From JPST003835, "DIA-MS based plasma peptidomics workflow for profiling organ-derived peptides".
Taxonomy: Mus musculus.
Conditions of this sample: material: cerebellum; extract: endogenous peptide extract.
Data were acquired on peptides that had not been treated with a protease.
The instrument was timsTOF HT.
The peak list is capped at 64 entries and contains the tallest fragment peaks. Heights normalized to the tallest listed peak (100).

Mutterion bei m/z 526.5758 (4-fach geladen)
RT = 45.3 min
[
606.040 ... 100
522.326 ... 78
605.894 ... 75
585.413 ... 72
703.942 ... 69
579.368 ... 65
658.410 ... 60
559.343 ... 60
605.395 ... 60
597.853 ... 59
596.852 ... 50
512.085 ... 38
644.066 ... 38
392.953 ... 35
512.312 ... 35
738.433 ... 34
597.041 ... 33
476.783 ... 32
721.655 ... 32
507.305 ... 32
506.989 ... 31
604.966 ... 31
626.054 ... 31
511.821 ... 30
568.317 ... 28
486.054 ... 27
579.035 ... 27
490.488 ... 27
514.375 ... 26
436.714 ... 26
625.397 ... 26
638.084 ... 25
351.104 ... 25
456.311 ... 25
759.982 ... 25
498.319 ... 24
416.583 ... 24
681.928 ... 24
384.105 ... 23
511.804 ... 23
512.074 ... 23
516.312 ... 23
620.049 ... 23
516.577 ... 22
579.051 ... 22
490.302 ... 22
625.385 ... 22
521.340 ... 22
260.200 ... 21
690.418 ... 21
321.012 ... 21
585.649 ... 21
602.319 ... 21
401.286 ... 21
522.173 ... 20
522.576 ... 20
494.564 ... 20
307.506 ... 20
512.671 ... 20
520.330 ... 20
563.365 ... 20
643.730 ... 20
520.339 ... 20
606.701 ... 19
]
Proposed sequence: [Acetyl]-AVRQALGRGLQLGRALLLR - 90%
Modifications: acetylation on the N-terminus | Molecular formula: C92H167N33O23 | Precursor error: -8.1 ppm | Backbone bonds with an ion: 12 of 18 | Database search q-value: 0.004 | Source protein: Serine/threonine-protein kinase PINK1, mitochondrial (Pink1, Q99MQ3) | Position in protein: 2-20 | Protein's organism: Mus musculus
Ions assigned:
mz,ion
401.286,y3
456.311,y8(2+)
498.319,y18(4+)
511.821,y9-NH3(2+)
512.671,y14(3+)
514.375,y4
520.339,y9(2+)
522.326,precursor-NH3(4+)
522.576,precursor-NH3(4+) 13C
568.317,b5
579.035,y16(3+)
585.413,y5
596.852,b11(2+)
605.395,y11(2+)
605.894,y11(2+) 13C
606.040,b17(3+)
643.730,b18(3+)
644.066,b18(3+) 13C
738.433,b7
759.982,y14-NH3(2+)